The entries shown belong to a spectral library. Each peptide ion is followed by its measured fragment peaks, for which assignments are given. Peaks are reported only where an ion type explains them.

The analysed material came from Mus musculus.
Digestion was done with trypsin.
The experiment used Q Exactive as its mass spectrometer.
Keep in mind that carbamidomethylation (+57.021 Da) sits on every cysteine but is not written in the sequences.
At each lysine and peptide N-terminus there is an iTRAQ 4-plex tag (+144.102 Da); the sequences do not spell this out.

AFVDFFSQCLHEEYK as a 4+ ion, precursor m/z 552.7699
mz[120.081] = 100 <Imm-F>; mz[577.311] = 81 <b4>; mz[291.215] = 51 <y1>; mz[712.364] = 23 <y4>; mz[849.424] = 21 <y5>; mz[454.279] = 18 <y2>
mz[724.379] = 18 <b5>; mz[669.319] = 17 <y9^2+>; mz[363.215] = 15 <b2>; mz[462.284] = 15 <b3>; mz[425.215] = 15 <y5^2+>; mz[110.071] = 15 <Imm-H>
mz[583.322] = 14 <y3>; mz[561.773] = 11 <y7^2+>; mz[101.071] = 10 <Imm-Q>; mz[617.290] = 10 <y8-NH3^2+>; mz[145.108] = 10 <intact tag>; mz[216.098] = 8 <int(SQ)>
mz[696.384] = 8 <a5>; mz[216.146] = 8 <b1>; mz[376.128] = 7 <int(SQC)>
Confidence in the match: secure, 99%

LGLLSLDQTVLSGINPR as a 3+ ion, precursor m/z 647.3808
mz[175.119] = 100 <y1>; mz[643.351] = 99 <y6>; mz[756.436] = 98 <y7>; mz[556.321] = 51 <y5>; mz[541.384] = 51 <b4>; mz[856.523] = 45 <b7>
mz[628.414] = 39 <b5>; mz[610.405] = 38 <b5-H2O>; mz[145.108] = 35 <intact tag>; mz[428.299] = 34 <b3>; mz[1067.624] = 34 <b9-H2O>; mz[255.145] = 29 <y2-NH3>
mz[855.506] = 29 <y8>; mz[158.092] = 27 <y1-NH3>; mz[101.071] = 25 <Imm-Q>; mz[272.172] = 22 <y2>; mz[258.193] = 21 <b1>; mz[201.123] = 21 <int(LS)>
mz[369.187] = 21 <y3-NH3>; mz[956.550] = 21 <y9>; mz[723.491] = 17 <b6-H2O>
Confidence in the match: secure, 99%

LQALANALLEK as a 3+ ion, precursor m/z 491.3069
mz[291.215] = 100 <y1>; mz[533.342] = 92 <y3>; mz[457.289] = 88 <b3>; mz[570.374] = 74 <b4>; mz[420.257] = 71 <y2>; mz[641.411] = 57 <b5>
mz[755.454] = 57 <b6>; mz[826.491] = 39 <b7>; mz[402.246] = 36 <y2-H2O>; mz[386.252] = 23 <b2>; mz[145.108] = 20 <intact tag>; mz[646.426] = 19 <y4>
mz[186.087] = 13 <int(AN)>; mz[542.378] = 12 <a4>; mz[258.193] = 9 <b1>; mz[429.294] = 7 <a3>; mz[727.459] = 6 <a6>; mz[158.092] = 6 <int(AN-CO)>
Confidence in the match: secure, 99%

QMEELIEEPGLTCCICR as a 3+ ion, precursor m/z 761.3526
mz[662.293] = 100 <b4>; mz[775.378] = 86 <b5>; mz[1136.500] = 59 <y9>; mz[869.343] = 46 <y6>; mz[1039.447] = 33 <y8>; mz[175.119] = 26 <y1>
mz[533.251] = 25 <b3>; mz[768.295] = 24 <y5>; mz[888.461] = 24 <b6>; mz[145.109] = 21 <intact tag>; mz[155.082] = 20 <int(PG)>; mz[273.168] = 17 <b1>
mz[102.055] = 15 <Imm-E>; mz[608.266] = 13 <y4>; mz[335.150] = 12 <y2>; mz[982.427] = 11 <y7>; mz[268.165] = 11 <int(PGL)>; mz[634.303] = 10 <a4>
mz[1017.496] = 10 <b7>; mz[747.383] = 9 <a5>; mz[568.754] = 9 <y9^2+>; mz[259.092] = 9 <int(EE)>; mz[404.208] = 7 <b2>; mz[241.082] = 7 <int(EE-H2O)>
Confidence in the match: secure, 99%

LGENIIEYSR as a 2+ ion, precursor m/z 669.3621
mz[1080.532] = 100 <y9>; mz[558.301] = 75 <b4>; mz[175.119] = 55 <y1>; mz[145.108] = 54 <intact tag>; mz[671.385] = 50 <b5>; mz[425.214] = 45 <y3>
mz[894.468] = 38 <y7>; mz[667.341] = 33 <y5>; mz[444.258] = 27 <b3>; mz[414.198] = 22 <int(GENI)>; mz[643.390] = 21 <a5>; mz[136.076] = 20 <Imm-Y>
mz[245.124] = 18 <y2-NH3>; mz[554.257] = 18 <y4>; mz[258.193] = 18 <b1>; mz[780.426] = 18 <y6>; mz[301.114] = 16 <int(GEN)>; mz[416.263] = 16 <a3>
mz[158.092] = 16 <y1-NH3>; mz[230.198] = 16 <a1>; mz[913.512] = 15 <b7>; mz[784.470] = 14 <b6>; mz[408.187] = 14 <y3-NH3>; mz[1023.511] = 12 <y8>
mz[262.151] = 10 <y2>; mz[877.442] = 9 <y7-NH3>; mz[243.134] = 8 <int(IE)>; mz[660.852] = 7 <p-NH3^2+>
Confidence in the match: secure, 99%

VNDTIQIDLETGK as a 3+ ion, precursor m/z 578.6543
mz[291.215] = 100 <y1>; mz[449.284] = 45 <y3>; mz[574.296] = 42 <b4>; mz[145.108] = 39 <intact tag>; mz[348.236] = 37 <y2>; mz[556.285] = 32 <b4-H2O>
mz[815.439] = 26 <b6>; mz[473.248] = 25 <b3>; mz[687.380] = 25 <b5>; mz[560.318] = 21 <y4-H2O>; mz[1043.549] = 14 <b8>; mz[691.412] = 13 <y5>
mz[806.438] = 13 <y6>; mz[101.071] = 9 <Imm-Q>
Confidence in the match: secure, 99%